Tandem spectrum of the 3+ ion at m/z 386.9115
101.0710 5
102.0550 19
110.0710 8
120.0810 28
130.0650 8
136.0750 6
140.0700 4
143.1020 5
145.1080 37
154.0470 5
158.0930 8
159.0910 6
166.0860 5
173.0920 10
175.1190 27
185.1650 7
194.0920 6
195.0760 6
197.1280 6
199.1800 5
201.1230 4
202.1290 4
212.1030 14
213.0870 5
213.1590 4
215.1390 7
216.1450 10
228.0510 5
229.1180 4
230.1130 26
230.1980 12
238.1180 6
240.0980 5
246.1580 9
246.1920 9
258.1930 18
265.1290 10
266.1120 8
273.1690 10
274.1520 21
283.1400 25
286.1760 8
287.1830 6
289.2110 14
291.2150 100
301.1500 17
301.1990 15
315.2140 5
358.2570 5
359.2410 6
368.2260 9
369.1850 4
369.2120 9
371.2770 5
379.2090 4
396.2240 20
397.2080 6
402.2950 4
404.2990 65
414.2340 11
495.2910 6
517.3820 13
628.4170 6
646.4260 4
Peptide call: QTALVELLK(itraq4) - 99%
PTMs: an iTRAQ 4-plex tag on K9; Formula: C50[13C]3H95N12[15N]O15; Protein match: Albumin (ALB, P02769); Position in protein: 549-557; Protein's organism: Bos taurus
Peak assignments: 291.2150 y1+ | 404.2990 y2+ | 145.1080 intact tag | 230.1130 b2+ | 283.1400 b3-H2O+ | 396.2240 b4-H2O+ | 102.0550 immonium E | 301.1500 b3+ | 212.1030 b2-H2O+ | 517.3820 y3+ | 414.2340 b4+ | 173.0920 internal TA | 286.1760 internal TAL | 185.1650 internal LV-CO | 397.2080 b4-NH3+ | 495.2910 b5-H2O+ | 628.4170 y4-H2O+ | 213.0870 b2-NH3+ | 101.0710 a1+ | 229.1180 internal VE | 213.1590 internal LV | 646.4260 y4+ | 201.1230 internal VE-CO

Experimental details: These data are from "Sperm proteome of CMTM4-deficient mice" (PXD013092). In terms of species, the sample is from Mus musculus. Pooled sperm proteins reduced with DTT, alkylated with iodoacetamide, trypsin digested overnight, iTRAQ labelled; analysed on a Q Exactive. Sample conditions: material: sperm; itraq mix: Cmtm4 knockout and wild type. The proteins had been digested by trypsin. The mass spectrometer was Q Exactive.